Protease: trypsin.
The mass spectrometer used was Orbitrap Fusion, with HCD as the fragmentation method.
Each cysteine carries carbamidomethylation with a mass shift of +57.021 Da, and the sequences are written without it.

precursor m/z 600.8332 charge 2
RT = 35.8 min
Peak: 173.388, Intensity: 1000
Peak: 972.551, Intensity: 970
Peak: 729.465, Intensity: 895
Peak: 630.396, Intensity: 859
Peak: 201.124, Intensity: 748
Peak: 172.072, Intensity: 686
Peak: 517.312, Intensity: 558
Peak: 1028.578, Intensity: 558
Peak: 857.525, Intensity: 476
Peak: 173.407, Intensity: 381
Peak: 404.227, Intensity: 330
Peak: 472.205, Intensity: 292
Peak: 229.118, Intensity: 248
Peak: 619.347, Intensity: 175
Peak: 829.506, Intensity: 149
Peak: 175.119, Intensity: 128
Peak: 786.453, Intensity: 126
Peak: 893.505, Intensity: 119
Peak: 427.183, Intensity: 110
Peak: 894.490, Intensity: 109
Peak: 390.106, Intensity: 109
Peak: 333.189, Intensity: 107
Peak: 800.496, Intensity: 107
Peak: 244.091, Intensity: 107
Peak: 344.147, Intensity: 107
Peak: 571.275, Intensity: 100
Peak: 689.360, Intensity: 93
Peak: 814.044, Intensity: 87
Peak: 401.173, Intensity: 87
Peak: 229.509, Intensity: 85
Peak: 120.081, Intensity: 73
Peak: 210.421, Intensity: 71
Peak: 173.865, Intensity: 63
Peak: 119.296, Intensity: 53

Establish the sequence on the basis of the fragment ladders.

The precursor sits at m/z 600.8332 with charge 2+, so the neutral mass is 1199.652 Da.

Series: y; read from: C-terminus; start: water plus a proton (19.018):
y1 175.119: +156.101 = R
y3 333.189: +158.070 = tentatively A + S, or G + T, order unknown
y4 404.227: +71.038 = A
y5 517.312: +113.085 = L/I
y6 630.396: +113.084 = L/I
y7 729.465: +99.069 = V
y8 800.496: +71.031 = A
y9 857.525: +57.029 = G
y10 972.551: +115.026 = D
Mass difference, last y ion to MH+: 228.11 = tentatively D + L/I, or E + V, or M + P, order unknown

b series read N-terminus first; origin at a proton (1.007):
b2 229.118: +228.111 = tentatively D + L/I, or E + V, or M + P, order unknown
b3 344.147: +115.029 = D
b4 401.173: +57.026 = G
b5 472.205: +71.032 = A
b6 571.275: +99.070 = V

Combined: {228.111}DGAVLLA{158.070}R. These steps give only the mass of each gap. L is written for L/I.

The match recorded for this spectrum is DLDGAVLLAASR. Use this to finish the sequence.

The gap of 228.111 is DL, calculated 228.111.
The gap of 158.070 is AS, calculated 158.069.
Calculated mass 1199.651 Da; observed 1199.652 Da.

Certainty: 0.99
Assignments:
- 175.119: y1
- 333.189: y3
- 404.227: y4
- 517.312: y5
- 630.396: y6
- 729.465: y7
- 800.496: y8
- 857.525: y9
- 972.551: y10
- 229.118: b2
- 344.147: b3
- 401.173: b4
- 472.205: b5
- 571.275: b6
- 201.124: a2
- 244.091: DGA internal